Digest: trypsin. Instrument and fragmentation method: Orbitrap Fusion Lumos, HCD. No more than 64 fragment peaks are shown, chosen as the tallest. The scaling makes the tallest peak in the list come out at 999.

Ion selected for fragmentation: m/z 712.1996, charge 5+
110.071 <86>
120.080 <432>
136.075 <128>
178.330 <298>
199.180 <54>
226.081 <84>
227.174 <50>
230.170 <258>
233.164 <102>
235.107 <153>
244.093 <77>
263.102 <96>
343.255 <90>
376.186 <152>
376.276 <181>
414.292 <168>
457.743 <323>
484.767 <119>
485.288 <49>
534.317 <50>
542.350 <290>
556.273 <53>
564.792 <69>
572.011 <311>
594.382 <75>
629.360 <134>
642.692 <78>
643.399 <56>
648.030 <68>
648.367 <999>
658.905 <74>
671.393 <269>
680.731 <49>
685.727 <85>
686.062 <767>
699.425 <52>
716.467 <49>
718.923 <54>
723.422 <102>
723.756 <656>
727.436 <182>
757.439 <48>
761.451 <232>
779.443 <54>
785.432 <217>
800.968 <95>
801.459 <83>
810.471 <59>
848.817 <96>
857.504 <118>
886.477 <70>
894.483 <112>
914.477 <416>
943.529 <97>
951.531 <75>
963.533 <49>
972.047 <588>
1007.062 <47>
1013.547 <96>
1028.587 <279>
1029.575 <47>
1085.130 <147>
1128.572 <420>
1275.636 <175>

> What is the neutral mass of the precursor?
With 1.00728 as the proton mass, (m/z − 1.00728) × 5 = 3555.962 Da.

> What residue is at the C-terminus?
Lysine, i.e. K.

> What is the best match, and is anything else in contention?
{"(+229.16)-LAQENEVDFILLGGDLFHENK(+229.16)PSRK(+229.16)": "almost certain, 99%"}

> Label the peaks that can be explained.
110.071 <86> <H immonium>
120.080 <432> <F immonium>
136.075 <128> <unknown>
178.330 <298> <unknown>
199.180 <54> <int(IL-CO)>
226.081 <84> <int(EN-H2O)>
227.174 <50> <int(IL)>
230.170 <258> <intact tag>
233.164 <102> <unknown>
235.107 <153> <int(DF-CO)>
244.093 <77> <int(EN)>
263.102 <96> <int(DF)>
343.255 <90> <b1>
376.186 <152> <int(DFI)>
376.276 <181> <y1>
414.292 <168> <b2>
457.743 <323> <unknown>
484.767 <119> <unknown>
485.288 <49> <y8³⁺>
534.317 <50> <y9³⁺>
542.350 <290> <b3>
556.273 <53> <unknown>
564.792 <69> <unknown>
572.011 <311> <y10³⁺>
594.382 <75> <y6²⁺>
629.360 <134> <y12³⁺>
642.692 <78> <unknown>
643.399 <56> <a4>
648.030 <68> <unknown>
648.367 <999> <y13³⁺>
658.905 <74> <y7²⁺>
671.393 <269> <b4>
680.731 <49> <unknown>
685.727 <85> <unknown>
686.062 <767> <y14³⁺>
699.425 <52> <unknown>
716.467 <49> <y4>
718.923 <54> <y8-NH3²⁺>
723.422 <102> <unknown>
723.756 <656> <y15³⁺>
727.436 <182> <y8²⁺>
757.439 <48> <a5>
761.451 <232> <y16³⁺>
779.443 <54> <unknown>
785.432 <217> <b5>
800.968 <95> <y9²⁺>
801.459 <83> <unknown>
810.471 <59> <y17³⁺>
848.817 <96> <y18³⁺>
857.504 <118> <y10²⁺>
886.477 <70> <a6>
894.483 <112> <unknown>
914.477 <416> <b6>
943.529 <97> <y12²⁺>
951.531 <75> <unknown>
963.533 <49> <y13-NH3²⁺>
972.047 <588> <y13²⁺>
1007.062 <47> <unknown>
1013.547 <96> <b7>
1028.587 <279> <y14²⁺>
1029.575 <47> <unknown>
1085.130 <147> <y15²⁺>
1128.572 <420> <b8>
1275.636 <175> <b9>

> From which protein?
Double-strand break repair protein MRE11 (MRE11, P49959), residues 46 to 70.

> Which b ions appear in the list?
b1, b2, b3, b4, b5, b6, b7, b8 and b9.